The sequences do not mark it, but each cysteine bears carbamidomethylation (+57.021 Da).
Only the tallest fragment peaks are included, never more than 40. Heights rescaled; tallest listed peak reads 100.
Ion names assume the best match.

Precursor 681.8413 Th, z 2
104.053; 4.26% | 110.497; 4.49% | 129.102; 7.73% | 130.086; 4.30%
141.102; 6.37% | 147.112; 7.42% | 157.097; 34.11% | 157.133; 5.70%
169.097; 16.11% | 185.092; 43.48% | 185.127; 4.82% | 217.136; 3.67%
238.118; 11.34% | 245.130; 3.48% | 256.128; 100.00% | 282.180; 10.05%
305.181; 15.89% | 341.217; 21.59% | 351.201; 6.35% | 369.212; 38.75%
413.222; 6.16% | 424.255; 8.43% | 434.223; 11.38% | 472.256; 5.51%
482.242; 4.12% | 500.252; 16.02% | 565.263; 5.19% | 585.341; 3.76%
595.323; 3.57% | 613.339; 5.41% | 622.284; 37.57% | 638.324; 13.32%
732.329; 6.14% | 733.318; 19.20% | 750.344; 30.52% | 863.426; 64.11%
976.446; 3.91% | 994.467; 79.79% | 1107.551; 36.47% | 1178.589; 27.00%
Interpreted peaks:
mz,ion
147.112,y1
305.181,y3
434.223,y4
565.263,y5
622.284,y6
750.344,y7
863.426,y8
994.467,y9
1107.551,y10
1178.589,y11
638.324,y12++
185.092,b2
256.128,b3
369.212,b4
500.252,b5
613.339,b6
129.102,y1-H2O
130.086,y1-NH3
732.329,y7-H2O
733.318,y7-NH3
238.118,b3-H2O
351.201,b4-H2O
482.242,b5-H2O
595.323,b6-H2O
157.097,a2
341.217,a4
472.256,a5
585.341,a6
141.102,internal PA-CO
157.133,internal AL-CO
169.097,internal PA
185.127,internal AL
217.136,internal LM-CO
245.130,internal LM
282.180,internal PAL
413.222,internal PALM
104.053,imm M
Putative peptide: SPALMLQGMEGTK (0.99)
Molecular formula: C57H99N15O19S2; Precursor error: -0.2 ppm; Share of listed intensity explained: 98%; Cleavages seen: 11 of 12; Species: Marchantia polymorpha; Observed mass: 1361.668 Da; Residues the ladder does not order: G11-T12

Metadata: Sample from Marchantia polymorpha. The digestion used trypsin. Which instrument and fragmentation? Q Exactive Plus and HCD.